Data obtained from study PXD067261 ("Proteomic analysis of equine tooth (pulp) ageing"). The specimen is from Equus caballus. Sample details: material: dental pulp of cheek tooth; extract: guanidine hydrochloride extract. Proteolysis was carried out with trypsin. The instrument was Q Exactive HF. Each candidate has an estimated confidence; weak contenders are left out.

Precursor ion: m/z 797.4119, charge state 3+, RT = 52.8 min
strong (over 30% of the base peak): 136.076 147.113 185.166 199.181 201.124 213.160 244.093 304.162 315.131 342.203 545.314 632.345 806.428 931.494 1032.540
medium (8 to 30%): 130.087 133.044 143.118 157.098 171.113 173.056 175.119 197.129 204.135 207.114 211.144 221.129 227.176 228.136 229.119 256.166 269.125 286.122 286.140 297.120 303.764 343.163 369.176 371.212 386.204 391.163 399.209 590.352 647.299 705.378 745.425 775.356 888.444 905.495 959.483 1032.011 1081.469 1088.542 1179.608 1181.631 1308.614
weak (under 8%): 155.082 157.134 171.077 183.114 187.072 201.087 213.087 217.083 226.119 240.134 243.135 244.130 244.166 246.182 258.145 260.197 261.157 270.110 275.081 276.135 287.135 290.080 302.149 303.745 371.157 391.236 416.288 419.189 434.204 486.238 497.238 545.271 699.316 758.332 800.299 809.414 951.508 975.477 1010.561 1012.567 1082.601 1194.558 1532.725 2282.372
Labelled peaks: {"y1 +K": 147.113, "y2 +V": 246.182, "y4 +GI": 416.288, "y6 +SS": 590.352, "y7 +D": 705.378, "y8 +T": 806.428, "y9 +V": 905.495, "y12 +NC(+57.02)E": 1308.614, "b2 +IL": 227.176, "b3 +D": 342.203, "y1-NH3": 130.087, "y14-NH3": 1532.725, "b8-H2O": 951.508, "a2": 199.181, "int SGI-H2O": 240.134, "int SGI": 258.145, "int EKQ": 386.204, "imm(C(cam))": 133.044}
Match: ILDLEEKQINC(+57.02)EVTDSSGIVK
Confidence in the match: confident
Modified residues: carbamidomethylation on C11 | Elemental formula: C101H172N26O38S | Theoretical neutral mass: 2389.2047 Da | Explained intensity: 22% | Bonds covered: 10 of 20 | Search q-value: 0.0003 | Neutral mass: 2389.214 Da